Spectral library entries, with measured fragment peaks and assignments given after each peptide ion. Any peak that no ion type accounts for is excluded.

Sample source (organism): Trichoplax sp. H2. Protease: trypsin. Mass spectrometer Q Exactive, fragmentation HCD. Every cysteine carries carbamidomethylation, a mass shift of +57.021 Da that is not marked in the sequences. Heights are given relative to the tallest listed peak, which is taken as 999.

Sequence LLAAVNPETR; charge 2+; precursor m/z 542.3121
(84.04, 78) = imm. E-H2O
(86.10, 999) = imm. L/I
(87.06, 19) = imm. N
(102.06, 59) = imm. E
(143.08, 42) = int AA
(157.13, 25) = int LA-CO
(171.11, 15) = int AV
(175.12, 78) = y1+
(185.13, 15) = int LA
(199.18, 405) = a2+
(203.10, 88) = int ET-CO
(214.12, 22) = int VN
(227.17, 199) = b2+
(231.10, 24) = int ET
(242.15, 18) = int AAV
(256.17, 19) = int LAA
(276.17, 25) = y2+
(298.21, 87) = b3+
(485.23, 15) = y4-NH3+
(502.26, 66) = y4+
(616.30, 107) = y5+
(715.37, 70) = y6+
(786.41, 66) = y7+
(857.45, 207) = y8+
Confidence in the match: 99%

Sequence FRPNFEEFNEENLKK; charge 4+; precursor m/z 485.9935
(147.11, 331) = y1+
(184.11, 61) = int PN-CO
(212.10, 206) = int PN
(242.19, 101) = int LK
(244.09, 108) = int NE
(249.12, 297) = int FE-CO
(257.20, 71) = y2-H2O+
(262.12, 123) = int NF
(275.21, 122) = y2+
(277.12, 72) = int FE
(287.15, 999) = b2-NH3+
(304.18, 502) = b2+
(331.67, 71) = b5++
(357.18, 69) = int ENL
(388.29, 105) = y3+
(437.73, 110) = y7++
(502.33, 183) = y4+
(502.75, 58) = y8-NH3++
(511.27, 124) = y8++
(515.27, 908) = b4+
(566.79, 359) = y9-H2O++
(575.79, 96) = y9++
(631.38, 221) = y5+
(634.34, 252) = a5+
(645.31, 90) = b5-NH3+
(662.34, 368) = b5+
(760.41, 214) = y6+
(874.46, 236) = y7+
(920.43, 87) = b7+
Confidence in the match: 99%

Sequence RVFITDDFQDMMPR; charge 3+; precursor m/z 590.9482
(158.09, 45) = y1-NH3+
(175.12, 314) = y1+
(197.13, 83) = int IT-H2O
(215.14, 40) = int IT
(217.08, 48) = int TD
(231.06, 60) = int DD
(244.09, 68) = int QD
(255.14, 271) = y2-NH3+
(256.17, 46) = b2+
(272.17, 528) = y2+
(276.13, 49) = int FQ
(332.11, 107) = int TDD
(375.25, 45) = a3+
(380.17, 143) = y6-H2O++
(488.33, 106) = a4+
(516.33, 354) = b4+
(534.25, 502) = y4+
(599.36, 63) = b5-H2O+
(617.38, 108) = b5+
(649.28, 661) = y5+
(732.40, 162) = b6+
(760.31, 191) = y6-NH3+
(777.33, 301) = y6+
(847.43, 999) = b7+
(924.40, 41) = y7+
(994.49, 157) = b8+
Confidence in the match: 99%

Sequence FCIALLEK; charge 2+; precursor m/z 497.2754
(84.04, 33) = imm. E-H2O
(84.08, 89) = imm. K-NH3
(86.10, 862) = imm. L/I
(102.06, 76) = imm. E
(120.08, 999) = imm. F
(129.10, 186) = y1-H2O+
(130.09, 90) = y1-NH3+
(133.04, 24) = imm. C(cam)
(147.11, 142) = y1+
(258.14, 29) = y2-H2O+
(276.15, 41) = y2+
(298.21, 23) = int IAL
(308.11, 78) = b2+
(389.24, 26) = y3+
(502.32, 23) = y4+
(573.36, 85) = y5+
(686.45, 66) = y6+
Confidence in the match: 99%

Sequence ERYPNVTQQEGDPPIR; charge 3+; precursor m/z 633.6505
(101.07, 161) = imm. Q
(102.06, 39) = a1+
(136.08, 166) = imm. Y
(175.12, 86) = y1+
(201.12, 30) = int VT
(212.10, 79) = int PN
(230.11, 94) = int TQ
(240.10, 73) = int QE-H2O
(241.66, 79) = y4++
(258.11, 15) = int QE
(269.12, 35) = b2-NH3+
(286.15, 46) = b2+
(380.19, 29) = b6++
(385.25, 74) = y3+
(421.71, 48) = b7-H2O++
(422.21, 38) = b7-NH3++
(430.72, 39) = b7++
(431.21, 32) = b3-H2O+
(447.23, 17) = y8-H2O++
(449.21, 34) = b3+
(464.30, 33) = y4-H2O+
(465.28, 44) = y4-NH3+
(482.31, 999) = y4+
(654.35, 43) = y6+
(660.31, 136) = b5+
(731.38, 99) = a6+
(759.38, 138) = b6+
(783.40, 77) = y7+
(842.41, 57) = b7-H2O+
(860.43, 75) = b7+
(911.45, 68) = y8+
Confidence in the match: 99%